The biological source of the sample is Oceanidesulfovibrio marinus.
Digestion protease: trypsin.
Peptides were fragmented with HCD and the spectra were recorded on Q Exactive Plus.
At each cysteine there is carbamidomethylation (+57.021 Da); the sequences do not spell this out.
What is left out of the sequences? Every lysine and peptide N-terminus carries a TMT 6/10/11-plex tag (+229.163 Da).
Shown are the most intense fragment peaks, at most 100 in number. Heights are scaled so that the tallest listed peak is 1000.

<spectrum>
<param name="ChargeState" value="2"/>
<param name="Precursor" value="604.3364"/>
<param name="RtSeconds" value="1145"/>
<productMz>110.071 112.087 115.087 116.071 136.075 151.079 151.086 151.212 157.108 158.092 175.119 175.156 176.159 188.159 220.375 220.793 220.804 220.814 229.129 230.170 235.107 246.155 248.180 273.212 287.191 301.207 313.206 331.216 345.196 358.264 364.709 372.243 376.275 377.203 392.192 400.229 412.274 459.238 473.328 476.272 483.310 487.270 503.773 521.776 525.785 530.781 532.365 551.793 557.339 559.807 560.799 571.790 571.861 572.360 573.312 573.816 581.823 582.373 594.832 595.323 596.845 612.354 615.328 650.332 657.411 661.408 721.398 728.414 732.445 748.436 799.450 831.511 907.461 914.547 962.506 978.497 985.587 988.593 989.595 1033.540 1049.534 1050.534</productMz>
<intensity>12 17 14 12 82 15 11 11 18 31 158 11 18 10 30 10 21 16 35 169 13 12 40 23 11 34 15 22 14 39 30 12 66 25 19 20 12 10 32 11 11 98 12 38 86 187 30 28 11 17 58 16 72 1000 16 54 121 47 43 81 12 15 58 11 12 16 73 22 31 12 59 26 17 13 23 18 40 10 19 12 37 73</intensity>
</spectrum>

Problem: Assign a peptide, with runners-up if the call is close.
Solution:
1. AADQIAYAR (99%)

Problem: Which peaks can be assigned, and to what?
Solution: y1+ (175.119), y2+ (246.155), y6+ (721.398), y8+ (907.461), b1+ (301.207), b2+ (372.243), b3+ (487.270), b4+ (615.328), b5+ (728.414), b6+ (799.450), b7+ (962.506), b8+ (1033.540), y1-H2O+ (157.108), y1-NH3+ (158.092), y2-NH3+ (229.129), y3-NH3+ (392.192), a1+ (273.212), p-H2O++ (595.323), imm R-NH3 (112.087), imm Y (136.075), cleaved tag (230.170)

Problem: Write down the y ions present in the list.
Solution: y1, y2, y6 and y8.